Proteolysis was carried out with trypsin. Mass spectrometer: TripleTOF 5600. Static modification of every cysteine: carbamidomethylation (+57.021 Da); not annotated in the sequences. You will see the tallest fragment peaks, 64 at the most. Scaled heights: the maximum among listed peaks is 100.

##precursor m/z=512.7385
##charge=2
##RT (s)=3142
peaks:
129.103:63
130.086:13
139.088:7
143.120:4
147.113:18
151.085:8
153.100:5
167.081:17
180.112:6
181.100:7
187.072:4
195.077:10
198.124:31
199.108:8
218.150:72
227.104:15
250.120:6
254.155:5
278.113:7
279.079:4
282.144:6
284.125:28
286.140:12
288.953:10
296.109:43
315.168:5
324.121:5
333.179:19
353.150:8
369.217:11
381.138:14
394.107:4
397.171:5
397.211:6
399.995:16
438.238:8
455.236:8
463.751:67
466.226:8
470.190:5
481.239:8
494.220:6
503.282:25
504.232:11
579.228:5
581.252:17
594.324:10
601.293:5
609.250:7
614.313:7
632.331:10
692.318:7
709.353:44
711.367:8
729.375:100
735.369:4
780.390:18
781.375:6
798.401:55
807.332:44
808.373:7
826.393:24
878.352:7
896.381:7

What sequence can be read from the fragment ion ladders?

The neutral mass of the precursor (m/z 512.7385, 2+) is 1023.462 Da.

For the y series, read from the C-terminus and start from water plus a proton (19.018):
y1 147.113: +128.095 = K
y2 218.150: +71.037 = A
y3 333.179: +115.029 = D
y5 503.282: +170.103 = maybe A + V, or G + L/I; order not shown
y6 632.331: +129.049 = E
y7 729.375: +97.044 = P
y8 896.381: +167.006 = S(+79.97)
Interval from the last y ion to the full peptide (MH+): 128.09 = K

b ions: N-terminus first, starting mass one proton (1.007):
b? 579.228: +578.221 = a stretch that the mass alone does not identify
b? 807.332: +228.104 = maybe D + L/I, or E + V, or M + P, or N + N; order not shown
b? 878.352: +71.020 = A
Going from the last b ion to the whole peptide (MH+ minus water): 128.11 = K

Across the two ladders, b 579.228 to the complement of y 503.282: 57.03 = G
Across the two ladders, b 579.228 to the complement of y 333.179: 113.07 = L/I

So the match is KS[Phospho]PEGIDAK, and its mass works out to 1023.464 Da. The steps do not tell L from I, so the letters chosen there are not shown by the ladders.

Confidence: secure
Annotation:
729.375: y7
218.150: y2
463.751: p-H3PO4(2+)
129.103: y1-H2O
798.401: y8-H3PO4
709.353: b7-H3PO4
807.332: b7
198.124: b2-H3PO4
284.125: internal-PEG
503.282: y5
333.179: y3
780.390: b8-H3PO4
147.113: y1
227.104: internal-PE
130.086: y1-NH3
286.140: internal-GID
504.232: p-NH3(2+)
632.331: y6
594.324: b6-H3PO4
199.108: internal-PE-CO
481.239: b5-H3PO4
711.367: y7-H2O
878.352: b8
614.313: y6-H2O
896.381: y8
397.211: internal-PEGI
579.228: b5
315.168: y3-H2O
279.079: b2-NH3
187.072: internal-EG